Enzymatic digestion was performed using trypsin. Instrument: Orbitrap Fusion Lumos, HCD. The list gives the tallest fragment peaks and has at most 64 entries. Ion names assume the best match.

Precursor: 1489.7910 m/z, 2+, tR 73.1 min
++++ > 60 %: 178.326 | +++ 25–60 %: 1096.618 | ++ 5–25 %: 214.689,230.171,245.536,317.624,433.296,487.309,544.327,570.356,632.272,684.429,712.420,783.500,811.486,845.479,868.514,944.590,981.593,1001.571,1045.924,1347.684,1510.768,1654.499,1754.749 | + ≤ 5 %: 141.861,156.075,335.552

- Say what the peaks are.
  433.296 y2 +GK(+229.16), 570.356 y3 +H, 845.479 y5 +FQ, 1001.571 y7 +GV, 1510.768 y11, 487.309 b2 +(+42.01)-SK(+229.16), 544.327 b3 +G, 712.420 b5 +PA, 811.486 b6 +V, 868.514 b7 +G, 981.593 b8 +I, 1096.618 b9 +D, 230.171 tag ion

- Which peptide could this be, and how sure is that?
  (+42.01)-SK(+229.16)GPAVGIDLGTTYSC(+57.02)VGVFQHGK(+229.16)
Match confidence: 0.99

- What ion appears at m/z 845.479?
  Peak m/z 845.479 -> y5: the last 5 residues (FQHGK), charge 1+.